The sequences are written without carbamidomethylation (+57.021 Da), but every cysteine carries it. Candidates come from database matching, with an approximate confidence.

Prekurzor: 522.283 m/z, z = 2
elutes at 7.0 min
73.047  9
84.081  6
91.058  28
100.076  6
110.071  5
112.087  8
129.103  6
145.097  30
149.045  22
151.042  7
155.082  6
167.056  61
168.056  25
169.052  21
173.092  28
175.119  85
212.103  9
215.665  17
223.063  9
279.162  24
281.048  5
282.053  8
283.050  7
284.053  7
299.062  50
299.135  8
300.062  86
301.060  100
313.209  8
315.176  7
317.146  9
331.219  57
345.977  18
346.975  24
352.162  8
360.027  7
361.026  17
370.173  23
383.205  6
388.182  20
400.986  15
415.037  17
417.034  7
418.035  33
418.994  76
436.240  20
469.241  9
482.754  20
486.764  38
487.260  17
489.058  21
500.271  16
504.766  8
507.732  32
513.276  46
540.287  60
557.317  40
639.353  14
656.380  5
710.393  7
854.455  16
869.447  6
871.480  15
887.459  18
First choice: ATGSAVPERR - 0.99
Modified residues: none
Backbone bonds with an ion: 7 of 9
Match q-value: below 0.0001
Protein's organism: Frankia alni
Annotated peaks: 175.119 [y_1], 331.219 [y_2], 557.317 [y_4], 656.380 [y_5], 871.480 [y_8], 436.240 [y_8++], 486.764 [y_9++], 173.092 [b_2], 317.146 [b_4], 388.182 [b_5], 869.447 [b_9], 313.209 [y_2-H2O], 540.287 [y_4-NH3], 639.353 [y_5-NH3], 710.393 [y_6-NH3], 854.455 [y_8-NH3], 155.082 [b_2-H2O], 212.103 [b_3-H2O], 299.135 [b_4-H2O], 370.173 [b_5-H2O], 469.241 [b_6-H2O], 145.097 [a_2], 513.276 [p-H2O++], 383.205 [internal PER], 112.087 [imm(R-NH3)]

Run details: The sample was prepared from Frankia alni ACN14a. The sample: strain: ACN14a. Enzyme: trypsin. MS/MS acquired on Q Exactive.